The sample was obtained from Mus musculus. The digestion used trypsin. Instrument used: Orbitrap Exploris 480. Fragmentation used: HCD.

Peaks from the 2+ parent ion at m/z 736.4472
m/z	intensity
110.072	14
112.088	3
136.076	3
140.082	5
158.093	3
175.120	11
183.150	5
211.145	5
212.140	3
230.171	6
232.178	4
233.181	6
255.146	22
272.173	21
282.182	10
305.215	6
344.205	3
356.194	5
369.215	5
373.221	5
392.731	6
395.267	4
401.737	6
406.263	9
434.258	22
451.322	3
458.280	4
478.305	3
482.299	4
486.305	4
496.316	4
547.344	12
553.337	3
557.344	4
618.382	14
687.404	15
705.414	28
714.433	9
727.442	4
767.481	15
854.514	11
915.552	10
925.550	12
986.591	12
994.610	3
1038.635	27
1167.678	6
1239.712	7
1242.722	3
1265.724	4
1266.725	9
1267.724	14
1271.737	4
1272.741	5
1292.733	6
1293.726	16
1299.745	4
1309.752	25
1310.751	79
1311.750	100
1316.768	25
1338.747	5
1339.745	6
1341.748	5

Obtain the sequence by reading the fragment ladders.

The precursor's neutral mass is 1470.880 Da, given m/z 736.4472 and charge 2+.

y ladder as read from the C-terminus, with water plus a proton (19.018) as the base:
y1 175.120: +156.102 = R
y2 272.173: +97.053 = P
y3 373.221: +101.048 = T
y4 486.305: +113.084 = L/I
y5 557.344: +71.039 = A
y7 767.481: +210.137 = maybe L/I + P; order not shown
y8 854.514: +87.033 = S
y9 925.550: +71.036 = A
y10 1038.635: +113.085 = L/I
MH+ - last y ion: 433.25 = E with the terminal +304.21

b ions: N-terminus first, starting mass one proton (1.007):
b1 434.258: +433.251 = E with the terminal +304.21
b2 547.344: +113.086 = L/I
b3 618.382: +71.038 = A
b4 705.414: +87.032 = S
b6 915.552: +210.138 = maybe L/I + P; order not shown
b7 986.591: +71.039 = A

What the steps support is (tmtpro)-ELAS[210.138]ALTPR; they leave the rest open. L stands for leucine or isoleucine, which have the same mass.

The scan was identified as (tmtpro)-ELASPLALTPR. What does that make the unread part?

The gap of 210.138 is PL, calculated 210.137.
Peptide mass: 1470.873 Da (calculated).

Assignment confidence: very strong
Ion assignments: 175.120 = y1; 272.173 = y2; 373.221 = y3; 486.305 = y4; 557.344 = y5; 767.481 = y7; 854.514 = y8; 925.550 = y9; 1038.635 = y10; 434.258 = b1; 547.344 = b2; 618.382 = b3; 705.414 = b4; 915.552 = b6; 986.591 = b7; 158.093 = y1-NH3; 255.146 = y2-NH3; 356.194 = y3-NH3; 687.404 = b4-H2O; 406.263 = a1; 727.442 = p-H2O++; 282.182 = internal PLA; 369.215 = internal LASP; 395.267 = internal PLAL; 496.316 = internal PLALT; 112.088 = immonium R-NH3; 305.215 = cleaved tag